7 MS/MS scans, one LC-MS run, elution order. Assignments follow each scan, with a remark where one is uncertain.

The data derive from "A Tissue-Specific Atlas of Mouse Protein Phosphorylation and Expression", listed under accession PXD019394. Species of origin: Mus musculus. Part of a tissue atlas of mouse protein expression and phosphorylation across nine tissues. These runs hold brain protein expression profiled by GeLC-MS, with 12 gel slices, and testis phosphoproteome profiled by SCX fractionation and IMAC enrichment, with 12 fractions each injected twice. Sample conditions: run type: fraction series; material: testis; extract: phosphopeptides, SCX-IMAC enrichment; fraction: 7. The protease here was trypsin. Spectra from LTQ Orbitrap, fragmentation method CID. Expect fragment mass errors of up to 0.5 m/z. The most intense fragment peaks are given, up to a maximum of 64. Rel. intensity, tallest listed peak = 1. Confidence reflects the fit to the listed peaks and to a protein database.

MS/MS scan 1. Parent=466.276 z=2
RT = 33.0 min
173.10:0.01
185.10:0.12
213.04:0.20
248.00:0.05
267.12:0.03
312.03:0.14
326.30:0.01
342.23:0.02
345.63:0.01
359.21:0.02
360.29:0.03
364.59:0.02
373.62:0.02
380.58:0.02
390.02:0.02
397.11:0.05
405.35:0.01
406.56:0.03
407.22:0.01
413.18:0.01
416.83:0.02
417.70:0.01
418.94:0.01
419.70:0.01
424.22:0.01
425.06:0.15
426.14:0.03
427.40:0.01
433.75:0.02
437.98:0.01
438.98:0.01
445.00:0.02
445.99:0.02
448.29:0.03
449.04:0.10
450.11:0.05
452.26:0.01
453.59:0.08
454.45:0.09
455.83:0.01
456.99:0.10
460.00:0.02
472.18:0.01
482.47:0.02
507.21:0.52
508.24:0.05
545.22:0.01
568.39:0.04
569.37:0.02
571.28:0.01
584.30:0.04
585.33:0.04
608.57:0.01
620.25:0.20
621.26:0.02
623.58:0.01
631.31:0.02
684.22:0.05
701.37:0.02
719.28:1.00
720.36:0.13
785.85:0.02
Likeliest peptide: VIVLGSDTK, very high
Formula: C41H74N10O14; Intensity explained: 72%; Protein's organism: Mus musculus
Peak annotations: 719.28: y7 | 507.21: y5 | 620.25: y6 | 213.04: b2 | 425.06: b4 | 312.03: b3 | 720.36: y7 isotope | 185.10: a2 | 456.99: parent-H2O++ | 684.22: b7 | 248.00: y2 | 508.24: y5 isotope | 360.29: y7++ | 426.14: b4 isotope | 621.26: y6 isotope | 416.83: y8++

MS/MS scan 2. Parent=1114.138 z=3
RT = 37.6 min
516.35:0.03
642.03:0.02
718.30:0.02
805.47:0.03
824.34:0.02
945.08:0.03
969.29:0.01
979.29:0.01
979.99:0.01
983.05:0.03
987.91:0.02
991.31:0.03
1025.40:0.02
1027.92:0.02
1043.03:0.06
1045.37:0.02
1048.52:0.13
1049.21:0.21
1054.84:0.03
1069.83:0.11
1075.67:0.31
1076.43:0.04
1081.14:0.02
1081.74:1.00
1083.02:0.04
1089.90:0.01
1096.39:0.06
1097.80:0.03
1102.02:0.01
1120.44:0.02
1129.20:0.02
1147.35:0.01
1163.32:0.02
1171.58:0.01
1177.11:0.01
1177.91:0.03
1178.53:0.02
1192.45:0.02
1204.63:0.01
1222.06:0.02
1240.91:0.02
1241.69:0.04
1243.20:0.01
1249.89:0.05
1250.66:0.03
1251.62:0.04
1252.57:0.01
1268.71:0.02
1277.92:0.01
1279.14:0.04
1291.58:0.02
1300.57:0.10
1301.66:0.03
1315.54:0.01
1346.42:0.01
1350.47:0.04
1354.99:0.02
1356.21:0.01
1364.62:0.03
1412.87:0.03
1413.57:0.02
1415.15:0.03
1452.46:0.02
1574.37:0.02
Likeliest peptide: GLNEEVVTGSGKNS[+79.9663]WKS[+79.9663]ETEGGESSDSQGPK, high; alternatively GLNEEVVTGSGKNS[+79.9663]WKSET[+79.9663]EGGESSDSQGPK, very low
Formula: C130H208N38O61P2; Intensity explained: 46%; Protein's organism: Mus musculus
Peak annotations under the best match: 1081.74: parent-H3PO4+++ | 1048.52: y11 | 1300.57: y24++ | 1251.62: y24-H3PO4++ | 991.31: y10 | 805.47: y8 | 983.05: b18-H3PO4++ | 1177.91: y21++ | 516.35: y5 | 945.08: y17++ | 1415.15: y27-H3PO4++ | 1129.20: y21-H3PO4++

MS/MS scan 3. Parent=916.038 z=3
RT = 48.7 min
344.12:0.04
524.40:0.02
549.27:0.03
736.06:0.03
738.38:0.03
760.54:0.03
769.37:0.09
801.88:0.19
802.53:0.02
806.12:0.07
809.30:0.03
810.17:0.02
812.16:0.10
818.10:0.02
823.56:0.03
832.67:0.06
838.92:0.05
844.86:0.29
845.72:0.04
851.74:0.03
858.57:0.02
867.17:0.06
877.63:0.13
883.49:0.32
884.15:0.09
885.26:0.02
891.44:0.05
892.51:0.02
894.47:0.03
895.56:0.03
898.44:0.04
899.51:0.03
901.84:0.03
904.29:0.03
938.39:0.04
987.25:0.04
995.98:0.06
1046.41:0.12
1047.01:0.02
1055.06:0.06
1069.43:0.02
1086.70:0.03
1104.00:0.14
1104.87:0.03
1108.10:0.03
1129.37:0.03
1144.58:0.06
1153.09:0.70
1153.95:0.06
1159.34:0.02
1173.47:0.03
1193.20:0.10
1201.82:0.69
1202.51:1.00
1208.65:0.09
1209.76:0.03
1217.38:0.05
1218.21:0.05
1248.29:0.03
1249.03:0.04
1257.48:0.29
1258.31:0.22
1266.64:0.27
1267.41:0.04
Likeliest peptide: TLEPVDTEEDS[+79.9663]DAS[+79.9663]DEDSLHLLR, moderate; alternatively TLEPVDTEEDS[+79.9663]DASDEDS[+79.9663]LHLLR, very low; alternatively TLEPVDTEEDSDAS[+79.9663]DEDS[+79.9663]LHLLR, very low
Protein's organism: Mus musculus
Peak annotations under the best match: 1153.09: y20-H3PO4++ or y19++ | 1201.82: y20++ | 883.49: parent-H3PO4+++ | 1257.48: y21-H2O++ | 844.86: y21+++ | 1266.64: y21++ | 801.88: y20+++ | 1104.00: y18++ | 1046.41: y17++ | 812.16: y21-H3PO4+++ | 1193.20: y20-H2O++ | 769.37: y19+++ or y20-H3PO4+++ | 1055.06: y18-H3PO4++ | 898.44: b16-H3PO4++ | 344.12: b3 | 760.54: y13-H3PO4++ | 1129.37: b10 | 809.30: y13++ | 1173.47: b20++

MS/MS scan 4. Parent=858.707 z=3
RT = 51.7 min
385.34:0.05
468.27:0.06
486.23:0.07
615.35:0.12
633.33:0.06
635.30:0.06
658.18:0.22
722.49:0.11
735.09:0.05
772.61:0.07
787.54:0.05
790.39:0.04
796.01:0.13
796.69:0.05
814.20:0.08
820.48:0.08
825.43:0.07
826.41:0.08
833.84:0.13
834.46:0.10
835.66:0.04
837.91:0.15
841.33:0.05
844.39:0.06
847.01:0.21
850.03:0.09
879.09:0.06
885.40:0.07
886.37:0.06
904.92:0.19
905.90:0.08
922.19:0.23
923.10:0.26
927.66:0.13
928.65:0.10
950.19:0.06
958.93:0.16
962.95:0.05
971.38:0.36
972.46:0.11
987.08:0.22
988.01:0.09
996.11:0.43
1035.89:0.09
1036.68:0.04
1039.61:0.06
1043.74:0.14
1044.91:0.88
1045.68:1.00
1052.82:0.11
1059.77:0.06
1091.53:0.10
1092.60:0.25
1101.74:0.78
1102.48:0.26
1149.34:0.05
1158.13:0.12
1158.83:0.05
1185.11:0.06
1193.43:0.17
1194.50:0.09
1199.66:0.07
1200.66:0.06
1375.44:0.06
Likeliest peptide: TSALLFSS[+79.9663]DEEDQWNIADSHTK, high; alternatively TSALLFS[+79.9663]SDEEDQWNIADSHTK, very low
Formula: C107H161N28O44P; Intensity explained: 46%; Protein's organism: Mus musculus
Peak annotations under the best match: 1044.91: y17++ | 1101.74: y18++ | 996.11: y17-H3PO4++ | 971.38: y16++ | 1092.60: y18-H2O++ | 658.18: y6 or y11++ | 1193.43: y20++ | 958.93: b16++ | 615.35: b6-H2O | 1158.13: y19++ | 722.49: y12++ | 1035.89: y17-H2O++ | 826.41: parent-H3PO4+++ | 1199.66: y10 | 486.23: b5 | 885.40: y8 | 879.09: y15-H3PO4++ | 1200.66: y10 isotope | 844.39: y14++ | 468.27: b5-H2O | 1375.44: b12 | 633.33: b6 | 385.34: y3

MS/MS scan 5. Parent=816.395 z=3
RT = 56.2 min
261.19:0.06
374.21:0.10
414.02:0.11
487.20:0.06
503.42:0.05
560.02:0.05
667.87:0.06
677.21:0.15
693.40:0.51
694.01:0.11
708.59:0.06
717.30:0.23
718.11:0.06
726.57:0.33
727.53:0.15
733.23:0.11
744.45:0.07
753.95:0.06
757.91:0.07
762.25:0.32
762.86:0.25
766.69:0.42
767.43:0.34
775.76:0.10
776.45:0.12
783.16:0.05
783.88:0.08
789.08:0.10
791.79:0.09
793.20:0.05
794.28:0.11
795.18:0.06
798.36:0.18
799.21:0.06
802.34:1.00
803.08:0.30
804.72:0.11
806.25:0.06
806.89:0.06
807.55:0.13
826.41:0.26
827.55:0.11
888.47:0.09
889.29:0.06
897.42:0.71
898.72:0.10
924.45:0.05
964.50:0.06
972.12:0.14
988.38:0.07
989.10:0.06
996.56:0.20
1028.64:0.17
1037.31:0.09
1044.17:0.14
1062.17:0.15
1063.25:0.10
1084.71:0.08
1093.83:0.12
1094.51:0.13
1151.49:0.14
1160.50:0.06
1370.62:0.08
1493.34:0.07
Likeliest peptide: KTWT[+79.9663]FC[+57.0215]GTPEYVAPEIILNK, low; alternatively KT[+79.9663]WTFC[+57.0215]GTPEYVAPEIILNK, low; alternatively KTWTFC[+57.0215]GT[+79.9663]PEYVAPEIILNK, very low
Protein's organism: Mus musculus
Peak annotations under the best match: 802.34: b13-H2O++ | 897.42: y8 | 693.40: y12++ | 766.69: b12-H2O++ | 726.57: b11++ or b12-H3PO4++ | 762.25: b13-H3PO4++ | 826.41: y7 | 717.30: b11-H2O++ | 996.56: y9 | 1028.64: b17-H2O++ | 1062.17: b8 | 677.21: b11-H3PO4++ | 972.12: b16-H2O++ | 1094.51: b18++ | 414.02: y7++ | 827.55: y7 isotope | 374.21: y3 | 1063.25: b8 isotope | 775.76: b12++ | 1037.31: b17++ | 783.88: parent-H3PO4+++ | 988.38: b17-H3PO4++ | 261.19: y2 | 964.50: b8-H3PO4 | 1160.50: y19++ | 487.20: y4 | 806.25: b6-H3PO4 | 924.45: b15++

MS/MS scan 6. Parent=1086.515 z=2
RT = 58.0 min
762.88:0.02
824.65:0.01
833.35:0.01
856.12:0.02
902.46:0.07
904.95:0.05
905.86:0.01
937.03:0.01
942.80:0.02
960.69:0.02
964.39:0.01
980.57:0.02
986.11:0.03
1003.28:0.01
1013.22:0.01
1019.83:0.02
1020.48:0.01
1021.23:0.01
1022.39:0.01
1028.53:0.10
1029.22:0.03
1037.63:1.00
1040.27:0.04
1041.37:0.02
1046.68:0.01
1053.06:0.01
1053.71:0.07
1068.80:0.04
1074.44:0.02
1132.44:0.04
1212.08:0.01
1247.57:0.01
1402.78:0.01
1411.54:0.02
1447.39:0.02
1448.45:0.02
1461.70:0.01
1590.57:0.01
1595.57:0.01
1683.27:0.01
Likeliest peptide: SNS[+79.9663]GRELTDEEILASVMIK, high; alternatively S[+79.9663]NSGRELTDEEILASVMIK, very low
Formula: C87H151N24O36PS; Intensity explained: 65%; Protein's organism: Mus musculus
Peak annotations under the best match: 1037.63: parent-H3PO4++ | 902.46: y16++ | 1040.27: b9 | 1132.44: y10 | 986.11: y17++ | 762.88: b13++ | 1041.37: b9 isotope

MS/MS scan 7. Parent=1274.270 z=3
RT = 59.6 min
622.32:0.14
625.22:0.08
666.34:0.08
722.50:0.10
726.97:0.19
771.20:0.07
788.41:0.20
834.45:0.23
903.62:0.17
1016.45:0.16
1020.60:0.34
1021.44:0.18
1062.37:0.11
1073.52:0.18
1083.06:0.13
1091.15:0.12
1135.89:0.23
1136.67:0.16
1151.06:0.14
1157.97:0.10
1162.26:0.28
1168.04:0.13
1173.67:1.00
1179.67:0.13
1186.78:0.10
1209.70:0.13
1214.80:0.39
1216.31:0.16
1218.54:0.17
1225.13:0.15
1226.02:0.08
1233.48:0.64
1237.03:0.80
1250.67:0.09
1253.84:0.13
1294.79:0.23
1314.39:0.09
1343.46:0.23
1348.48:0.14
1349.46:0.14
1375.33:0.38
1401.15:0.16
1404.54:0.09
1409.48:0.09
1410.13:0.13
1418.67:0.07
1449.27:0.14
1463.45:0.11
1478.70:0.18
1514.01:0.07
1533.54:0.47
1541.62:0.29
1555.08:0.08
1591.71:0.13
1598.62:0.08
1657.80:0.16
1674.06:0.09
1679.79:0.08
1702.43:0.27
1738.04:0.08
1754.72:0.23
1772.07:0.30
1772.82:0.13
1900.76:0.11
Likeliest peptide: [+42.0106]-MEPQEVTQSSLLRDDEIKESDDAAAWIVSQEMK, very high
Formula: C161H258N42O61S2; Intensity explained: 60%; Protein's organism: Mus musculus
Peak annotations: 1173.67: y31+++ | 1237.03: b21++ | 1233.48: y11 | 1533.54: y27++ | 1375.33: y24++ | 1020.60: y8 | 1541.62: b13 | 1702.43: y30-H2O++ | 834.45: y7 | 1135.89: b19++ | 1294.79: b22++ | 1754.72: b15-NH3 | 1073.52: y9-H2O | 1021.44: y8 isotope | 1218.54: y21++ | 1401.15: b25++ | 622.32: y5 | 1348.48: y12 | 1349.46: y12 isotope | 1179.67: b20++ | 1083.06: y19++ | 1209.70: y21-H2O++ | 1772.82: b31++ | 1900.76: b16 | 1463.45: y13 | 722.50: y19+++ | 1679.79: y15 | 1418.67: y25++ | 771.20: b13++